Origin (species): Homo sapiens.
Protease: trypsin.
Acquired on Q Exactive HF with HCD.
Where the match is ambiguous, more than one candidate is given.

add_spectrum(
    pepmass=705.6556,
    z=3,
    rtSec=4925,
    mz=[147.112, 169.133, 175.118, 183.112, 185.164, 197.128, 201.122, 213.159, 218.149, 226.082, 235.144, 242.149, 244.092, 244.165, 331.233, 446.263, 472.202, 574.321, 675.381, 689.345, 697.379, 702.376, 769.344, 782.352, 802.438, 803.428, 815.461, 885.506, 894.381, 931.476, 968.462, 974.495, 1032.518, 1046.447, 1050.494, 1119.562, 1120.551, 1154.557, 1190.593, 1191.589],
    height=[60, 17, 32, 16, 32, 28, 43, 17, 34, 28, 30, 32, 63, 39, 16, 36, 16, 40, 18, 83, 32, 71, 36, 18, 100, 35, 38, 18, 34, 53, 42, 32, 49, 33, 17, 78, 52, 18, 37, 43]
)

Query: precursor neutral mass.
(m/z − 1.00728) × 3 = 2113.945 Da.

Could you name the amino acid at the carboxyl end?
K = lysine.

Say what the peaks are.
147.112	y1
218.149	y2
331.233	y3
446.263	y4
574.321	y5
689.345	y6
802.438	y7
931.476	y8
1032.518	y9
1119.562	y10
1190.593	y11
244.092	b2
201.122	y2-NH3
226.082	b2-H2O
472.202	LDQD internal
1191.589	y11 iso1

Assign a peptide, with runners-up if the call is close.
DQGSYTC[Propionamide]VASTELDQDLAK
Probability: 0.99

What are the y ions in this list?
y1, y2, y3, y4, y5, y6, y7, y8, y9, y10 and y11.

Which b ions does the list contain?
b2.